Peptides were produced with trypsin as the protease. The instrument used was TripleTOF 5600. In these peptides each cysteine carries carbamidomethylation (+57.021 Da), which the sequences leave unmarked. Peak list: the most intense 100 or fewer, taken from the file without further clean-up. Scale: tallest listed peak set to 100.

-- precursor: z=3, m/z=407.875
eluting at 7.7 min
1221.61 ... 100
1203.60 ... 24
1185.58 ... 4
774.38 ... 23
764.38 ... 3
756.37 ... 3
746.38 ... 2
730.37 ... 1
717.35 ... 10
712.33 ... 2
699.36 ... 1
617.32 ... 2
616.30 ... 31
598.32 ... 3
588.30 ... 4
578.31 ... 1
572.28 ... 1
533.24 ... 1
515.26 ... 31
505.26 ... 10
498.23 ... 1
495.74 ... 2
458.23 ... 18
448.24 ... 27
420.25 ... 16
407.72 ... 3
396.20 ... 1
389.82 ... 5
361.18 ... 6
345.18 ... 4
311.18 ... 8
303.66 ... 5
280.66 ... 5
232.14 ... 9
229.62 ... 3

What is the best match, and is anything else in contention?
RGPHGTTGPEGR
Match confidence: secure

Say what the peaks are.
parent at 1221.61, y5 at 515.26, y6 at 616.30, b4 at 448.24, y8 at 774.38, y4 at 458.23, a4 at 420.25, b5 at 505.26, y7 at 717.35, y2 at 232.14, b3 at 311.18, y3 at 361.18, b6^2 at 303.66, b6-H2O at 588.30, b7-H2O^2 at 345.18, y4^2 at 229.62, b8 at 764.38, y8-H2O at 756.37, b8-H2O at 746.38, b10^2 at 495.74, y5-NH3 at 498.23

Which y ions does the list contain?
y2, y3, y4, y5, y6, y7 and y8.

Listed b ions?
b3, b4, b5, b6, b8 and b10.

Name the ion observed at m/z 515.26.
The peak at m/z 515.26 is assigned to y5, which represents the last 5 residues (GPEGR), charge 1+.